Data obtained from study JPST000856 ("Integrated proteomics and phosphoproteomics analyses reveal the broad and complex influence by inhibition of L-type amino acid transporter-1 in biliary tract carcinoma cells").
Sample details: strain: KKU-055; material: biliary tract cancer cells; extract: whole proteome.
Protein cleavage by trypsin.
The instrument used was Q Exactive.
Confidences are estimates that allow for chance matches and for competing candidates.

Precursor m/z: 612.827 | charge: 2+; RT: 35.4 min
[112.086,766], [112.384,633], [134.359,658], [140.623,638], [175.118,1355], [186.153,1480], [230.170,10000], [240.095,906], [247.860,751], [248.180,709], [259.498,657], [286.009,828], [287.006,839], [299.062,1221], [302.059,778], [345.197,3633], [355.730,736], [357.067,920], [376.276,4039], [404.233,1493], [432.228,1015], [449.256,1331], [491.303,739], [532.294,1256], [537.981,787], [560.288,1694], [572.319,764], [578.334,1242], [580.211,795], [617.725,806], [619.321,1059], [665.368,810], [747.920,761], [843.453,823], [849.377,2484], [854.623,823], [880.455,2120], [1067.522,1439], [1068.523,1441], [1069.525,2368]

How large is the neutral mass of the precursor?
1223.639 Da, which is the difference m/z − 1.00728 multiplied by 2.

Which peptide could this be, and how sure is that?
[TMT6plex]-DSQSSDK[TMT6plex]
Probability correct: 0.99

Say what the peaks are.
whole tag (230.170), y1 (376.276), b1 (345.197), b6 (849.377), y6 (880.455), b3 (560.288), a2 (404.233), a3 (532.294), y3 (578.334), b2 (432.228), y4 (665.368), y2 (491.303)

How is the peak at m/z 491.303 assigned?
The peak at m/z 491.303 is the ion y2, which here means the last 2 residues (DK), charge 1+.

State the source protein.
Vacuolar protein sorting-associated protein 11 homolog (VPS11, Q9H270), residues 302 to 308.

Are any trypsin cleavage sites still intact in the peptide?
Zero missed sites.

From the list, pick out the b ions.
b1, b2, b3 and b6.